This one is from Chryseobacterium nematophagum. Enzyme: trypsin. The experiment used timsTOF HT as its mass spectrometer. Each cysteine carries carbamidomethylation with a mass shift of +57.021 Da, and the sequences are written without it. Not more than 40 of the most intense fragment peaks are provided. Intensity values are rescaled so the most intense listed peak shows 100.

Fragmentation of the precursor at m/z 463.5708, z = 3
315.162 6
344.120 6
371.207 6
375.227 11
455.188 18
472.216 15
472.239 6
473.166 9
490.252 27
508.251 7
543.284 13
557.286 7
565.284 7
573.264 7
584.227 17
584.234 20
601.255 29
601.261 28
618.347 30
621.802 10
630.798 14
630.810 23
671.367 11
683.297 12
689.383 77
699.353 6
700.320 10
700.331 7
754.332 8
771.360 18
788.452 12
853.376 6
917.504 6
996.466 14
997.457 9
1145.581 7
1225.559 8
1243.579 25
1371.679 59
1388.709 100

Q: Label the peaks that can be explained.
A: 375.227 (y3), 490.252 (y4), 618.347 (y5), 689.383 (y6), 788.452 (y7), 917.504 (y8), 1145.581 (y10), 630.810 (y11^2), 472.216 (b4), 601.255 (b5), 700.331 (b6), 771.360 (b7), 557.286 (b10^2), 621.802 (b11^2), 472.239 (y4-18), 671.367 (y6-18), 1243.579 (y11-17), 455.188 (b4-17), 584.234 (b5-17), 683.297 (b6-17), 754.332 (b7-17), 996.466 (b9-18), 997.457 (b9-17), 1225.559 (b11-17), 573.264 (a5), 1388.709 (precursor), 344.120 (internal-DNN), 473.166 (internal-DNNE)

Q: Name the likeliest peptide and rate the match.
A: KDNNEVAKDVEK
Estimated probability: 0.99
Close rivals: none